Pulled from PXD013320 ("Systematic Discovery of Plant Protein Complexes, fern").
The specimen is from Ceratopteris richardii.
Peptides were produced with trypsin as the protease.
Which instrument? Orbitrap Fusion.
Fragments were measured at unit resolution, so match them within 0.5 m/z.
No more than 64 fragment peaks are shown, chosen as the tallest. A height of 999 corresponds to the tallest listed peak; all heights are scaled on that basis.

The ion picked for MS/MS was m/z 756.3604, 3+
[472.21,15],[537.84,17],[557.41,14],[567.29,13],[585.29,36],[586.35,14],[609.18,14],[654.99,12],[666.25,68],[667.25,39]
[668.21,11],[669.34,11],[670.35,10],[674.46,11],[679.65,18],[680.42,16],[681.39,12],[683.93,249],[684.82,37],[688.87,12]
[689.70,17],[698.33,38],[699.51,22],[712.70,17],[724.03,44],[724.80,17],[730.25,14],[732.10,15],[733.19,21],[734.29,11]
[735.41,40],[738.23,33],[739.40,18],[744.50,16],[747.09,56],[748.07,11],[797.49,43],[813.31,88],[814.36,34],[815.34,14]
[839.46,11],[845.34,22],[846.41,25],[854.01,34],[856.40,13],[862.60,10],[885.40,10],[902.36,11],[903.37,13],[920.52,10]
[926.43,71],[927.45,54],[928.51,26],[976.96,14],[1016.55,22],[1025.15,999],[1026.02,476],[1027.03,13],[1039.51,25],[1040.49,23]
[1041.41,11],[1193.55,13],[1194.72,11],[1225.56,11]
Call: AMPNM[+15.9949]LMLRPADGNETAGAYK
How sure: 0.80
Could also be: AM[+15.9949]PNMLMLRPADGNETAGAYK (0.10)
Same sequence; the site is what is uncertain.
Source protein: transketolase (KP509_07G039000, A0A8T2UDM8)
Location: 566-586
Protein's organism: Ceratopteris richardii
What each peak is, taking the likeliest candidate:
[472.21,15] n/a,[537.84,17] n/a,[557.41,14] n/a,[567.29,13] n/a,[585.29,36] n/a,[586.35,14] n/a,[609.18,14] n/a,[654.99,12] n/a,[666.25,68] n/a,[667.25,39] n/a
[668.21,11] n/a,[669.34,11] n/a,[670.35,10] n/a,[674.46,11] n/a,[679.65,18] n/a,[680.42,16] n/a,[681.39,12] n/a,[683.93,249] n/a,[684.82,37] n/a,[688.87,12] n/a
[689.70,17] n/a,[698.33,38] n/a,[699.51,22] n/a,[712.70,17] n/a,[724.03,44] n/a,[724.80,17] n/a,[730.25,14] n/a,[732.10,15] n/a,[733.19,21] n/a,[734.29,11] n/a
[735.41,40] n/a,[738.23,33] n/a,[739.40,18] n/a,[744.50,16] n/a,[747.09,56] n/a,[748.07,11] n/a,[797.49,43] y15++,[813.31,88] n/a,[814.36,34] n/a,[815.34,14] n/a
[839.46,11] n/a,[845.34,22] n/a,[846.41,25] n/a,[854.01,34] y16++,[856.40,13] n/a,[862.60,10] n/a,[885.40,10] n/a,[902.36,11] n/a,[903.37,13] n/a,[920.52,10] n/a
[926.43,71] n/a,[927.45,54] n/a,[928.51,26] n/a,[976.96,14] n/a,[1016.55,22] n/a,[1025.15,999] y10,[1026.02,476] y10 isotope,[1027.03,13] n/a,[1039.51,25] n/a,[1040.49,23] n/a
[1041.41,11] n/a,[1193.55,13] n/a,[1194.72,11] n/a,[1225.56,11] n/a